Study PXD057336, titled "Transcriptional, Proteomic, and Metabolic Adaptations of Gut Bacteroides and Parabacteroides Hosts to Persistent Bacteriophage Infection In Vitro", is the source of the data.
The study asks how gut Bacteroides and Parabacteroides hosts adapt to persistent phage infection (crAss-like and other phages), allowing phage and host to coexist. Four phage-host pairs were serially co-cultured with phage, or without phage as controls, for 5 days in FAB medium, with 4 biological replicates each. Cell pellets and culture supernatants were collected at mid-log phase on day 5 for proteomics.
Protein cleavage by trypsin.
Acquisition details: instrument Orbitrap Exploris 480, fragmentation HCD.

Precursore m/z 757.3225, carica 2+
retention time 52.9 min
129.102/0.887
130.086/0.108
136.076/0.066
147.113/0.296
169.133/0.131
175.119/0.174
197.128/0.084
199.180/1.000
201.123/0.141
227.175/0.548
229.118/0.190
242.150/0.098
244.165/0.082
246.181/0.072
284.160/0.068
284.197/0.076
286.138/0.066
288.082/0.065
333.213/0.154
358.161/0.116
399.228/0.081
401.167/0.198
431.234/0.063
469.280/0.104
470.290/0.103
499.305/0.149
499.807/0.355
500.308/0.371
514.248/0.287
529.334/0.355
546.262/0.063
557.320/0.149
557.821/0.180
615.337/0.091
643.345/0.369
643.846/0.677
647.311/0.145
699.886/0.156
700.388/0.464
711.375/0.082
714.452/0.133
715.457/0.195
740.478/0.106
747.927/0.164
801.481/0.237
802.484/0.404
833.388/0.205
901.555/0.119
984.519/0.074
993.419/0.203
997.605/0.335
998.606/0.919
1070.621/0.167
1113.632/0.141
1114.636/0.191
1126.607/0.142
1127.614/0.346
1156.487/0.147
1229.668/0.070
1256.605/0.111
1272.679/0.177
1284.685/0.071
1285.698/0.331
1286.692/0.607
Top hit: VEEYC[Carbamidomethyl]WTDQQR, 90%
PTMs: carbamidomethylation on C5
Formula: C64H92N18O23S
Mass error: +0.1 ppm
Cleavages seen: 8 of 10
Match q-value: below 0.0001
From protein: DNA gyrase subunit B (gyrB, A0A139KTQ8)
Protein's organism: Bacteroides intestinalis
Order not shown by the fragments: V1-E2
Assigned peaks: 175.119 [y1] | 431.234 [y3] | 546.262 [y4] | 647.311 [y5] | 833.388 [y6] | 993.419 [y7] | 1156.487 [y8] | 229.118 [b2] | 358.161 [b3] | 201.123 [a2] | 136.076 [immonium Y]
Probably co-isolated: ILGDDPVSGKPVSVK [z=2] - 147.113 [y1] | 227.175 [b2] | 246.181 [y2] | 284.197 [b3] | 333.213 [y3] | 514.248 [b5] | 529.334 [y5] | 714.452 [y7] | 801.481 [y8] | 997.605 [y10] | 1284.685 [y13]